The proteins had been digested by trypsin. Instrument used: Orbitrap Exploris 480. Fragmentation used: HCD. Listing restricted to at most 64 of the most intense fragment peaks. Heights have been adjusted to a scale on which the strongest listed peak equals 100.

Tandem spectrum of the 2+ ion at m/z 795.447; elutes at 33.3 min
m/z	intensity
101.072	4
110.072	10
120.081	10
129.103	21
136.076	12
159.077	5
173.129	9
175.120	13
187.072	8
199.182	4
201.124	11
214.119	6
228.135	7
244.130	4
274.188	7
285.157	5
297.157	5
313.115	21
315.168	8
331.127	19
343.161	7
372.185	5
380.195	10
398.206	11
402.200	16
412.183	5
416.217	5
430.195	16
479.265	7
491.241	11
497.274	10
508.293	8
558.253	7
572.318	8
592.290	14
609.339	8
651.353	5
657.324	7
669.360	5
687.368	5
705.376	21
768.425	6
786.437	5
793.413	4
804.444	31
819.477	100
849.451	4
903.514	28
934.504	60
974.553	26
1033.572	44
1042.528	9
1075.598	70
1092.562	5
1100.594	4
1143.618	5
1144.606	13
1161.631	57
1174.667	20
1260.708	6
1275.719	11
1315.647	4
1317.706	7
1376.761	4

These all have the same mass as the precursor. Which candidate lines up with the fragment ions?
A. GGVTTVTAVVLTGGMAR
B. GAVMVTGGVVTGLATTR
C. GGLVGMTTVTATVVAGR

A; GGVTTVTAVVLTGGMAR. b and y ions matched to peaks: 16 for A, 3 for B and 4 for C.

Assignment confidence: confident, 99%
Peak assignments:
175.120  y1
214.119  b3
297.157  b4-18
315.168  b4
398.206  b5-18
416.217  b5
479.265  y10-17^2
491.241  y5
497.274  b6-18
592.290  y6
669.360  b8-18
687.368  b8
705.376  y7
768.425  b9-18
786.437  b9
804.444  y8
903.514  y9
974.553  y10
1075.598  y11
1174.667  y12
1275.719  y13
1376.761  y14
Probable second peptide in the scan: DASGVQVDPLTGLYR (2+), giving b2 187.072, b4 331.127, b5 430.195, y4 508.293, b6 558.253, y5 609.339, b7 657.324, y7 819.477, y8 934.504, y9 1033.572, y10 1161.631, y11 1260.708